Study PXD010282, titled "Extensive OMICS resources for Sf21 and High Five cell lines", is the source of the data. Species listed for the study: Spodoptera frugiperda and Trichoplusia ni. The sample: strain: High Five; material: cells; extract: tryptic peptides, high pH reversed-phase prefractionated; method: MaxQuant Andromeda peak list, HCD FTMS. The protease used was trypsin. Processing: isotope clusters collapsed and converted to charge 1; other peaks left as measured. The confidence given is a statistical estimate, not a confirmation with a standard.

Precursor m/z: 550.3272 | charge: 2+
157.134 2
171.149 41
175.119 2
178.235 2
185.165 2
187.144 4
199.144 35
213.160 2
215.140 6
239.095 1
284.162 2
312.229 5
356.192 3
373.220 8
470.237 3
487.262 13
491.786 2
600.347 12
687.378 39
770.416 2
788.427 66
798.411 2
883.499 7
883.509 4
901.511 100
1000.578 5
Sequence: VVLTSINPTR
Probability correct: 0.99
Lower-ranked matches: -
Mods: none
Formula: C48H86N14O15
Calculated mass: 1098.6397 Da
Explained intensity: 96%
Bond coverage: 8 of 9
Protein match: Uncharacterized protein LOC113493035 (LOC113493035, A0A7E5VE98)
Residues: 1262-1271
Taxon: Trichoplusia ni
Measured neutral mass: 1098.640 Da
Order taken from the database: P8-T9
Annotation: 175.119 (y1), 373.220 (y3), 487.262 (y4), 600.347 (y5), 687.378 (y6), 788.427 (y7), 901.511 (y8), 1000.578 (y9), 199.144 (b2), 312.229 (b3), 356.192 (y3-NH3), 470.237 (y4-NH3), 770.416 (y7-H2O), 883.499 (y8-H2O), 491.786 (y9-H2O^2+), 171.149 (a2), 185.165 (int VL-CO), 187.144 (int LT-CO), 213.160 (int VL), 215.140 (int LT)